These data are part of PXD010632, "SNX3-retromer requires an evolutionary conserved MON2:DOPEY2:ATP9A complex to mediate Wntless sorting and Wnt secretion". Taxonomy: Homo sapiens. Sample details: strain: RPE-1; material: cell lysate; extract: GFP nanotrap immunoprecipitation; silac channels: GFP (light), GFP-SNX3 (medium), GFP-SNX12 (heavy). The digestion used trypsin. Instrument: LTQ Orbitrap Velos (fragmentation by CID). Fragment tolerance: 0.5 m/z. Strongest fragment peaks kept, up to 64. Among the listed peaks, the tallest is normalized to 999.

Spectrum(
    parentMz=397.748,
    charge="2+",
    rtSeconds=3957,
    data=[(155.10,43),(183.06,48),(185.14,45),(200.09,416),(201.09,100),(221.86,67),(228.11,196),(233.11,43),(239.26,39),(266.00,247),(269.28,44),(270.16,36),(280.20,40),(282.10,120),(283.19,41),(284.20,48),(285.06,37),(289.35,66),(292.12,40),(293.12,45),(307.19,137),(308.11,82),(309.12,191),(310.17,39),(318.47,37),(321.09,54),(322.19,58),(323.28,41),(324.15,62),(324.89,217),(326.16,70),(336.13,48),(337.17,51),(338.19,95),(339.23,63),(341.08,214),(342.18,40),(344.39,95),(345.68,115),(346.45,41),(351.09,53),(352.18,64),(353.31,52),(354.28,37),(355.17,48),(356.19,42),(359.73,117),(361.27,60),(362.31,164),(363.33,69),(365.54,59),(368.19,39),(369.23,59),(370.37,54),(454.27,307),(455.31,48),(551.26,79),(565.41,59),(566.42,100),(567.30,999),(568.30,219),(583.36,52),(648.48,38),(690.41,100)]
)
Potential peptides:
- LNLGIHK, low, 40%
- INIIGEK(+8.01), very low, 10%
- INILGEK(+8.01), very low, 10%
Peak identities (top candidate): 200.09 = a2, 228.11 = b2, 266.00 = y2-H2O, 324.15 = b3-NH3, 324.89 = b6++, 341.08 = b3, 454.27 = y4, 455.31 = y4 M+1, 567.30 = y5, 568.30 = y5 M+1, 648.48 = b6